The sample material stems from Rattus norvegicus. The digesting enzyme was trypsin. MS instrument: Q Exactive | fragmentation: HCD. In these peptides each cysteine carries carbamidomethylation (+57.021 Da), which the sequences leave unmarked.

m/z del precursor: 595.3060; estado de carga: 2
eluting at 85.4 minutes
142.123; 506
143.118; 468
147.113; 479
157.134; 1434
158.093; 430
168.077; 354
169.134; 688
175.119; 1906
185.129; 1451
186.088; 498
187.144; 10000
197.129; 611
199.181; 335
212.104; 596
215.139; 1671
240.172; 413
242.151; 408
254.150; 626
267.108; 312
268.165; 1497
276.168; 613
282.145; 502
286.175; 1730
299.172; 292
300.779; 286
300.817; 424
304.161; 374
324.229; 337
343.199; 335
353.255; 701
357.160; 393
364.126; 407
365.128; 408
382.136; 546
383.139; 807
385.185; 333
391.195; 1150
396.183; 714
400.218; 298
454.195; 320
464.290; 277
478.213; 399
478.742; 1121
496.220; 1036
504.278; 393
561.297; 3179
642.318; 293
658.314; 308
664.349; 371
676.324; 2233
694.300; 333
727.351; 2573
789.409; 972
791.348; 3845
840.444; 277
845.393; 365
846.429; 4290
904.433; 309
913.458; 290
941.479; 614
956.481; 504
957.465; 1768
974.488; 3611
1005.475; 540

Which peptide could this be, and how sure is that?
IATLPGM(ox)WER (prob. 0.99)

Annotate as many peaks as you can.
ion	m/z
a2	157.134
y1-NH3	158.093
y1	175.119
b2	185.129
b3-H2O	268.165
b3	286.175
y2	304.161
y6²⁺	396.183
y5	694.300
y6-CH4SO	727.351
y6	791.348
y7	904.433
y8-CH4SO	941.479
y8	1005.475

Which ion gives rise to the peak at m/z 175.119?
m/z 175.119 is labelled y1, which refers to the last residue (R), charge 1+.

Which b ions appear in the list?
b2 and b3.

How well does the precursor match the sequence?
The calculated m/z equals 595.3053; accordingly, the error equals +1.1 ppm.

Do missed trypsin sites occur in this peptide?
None were missed.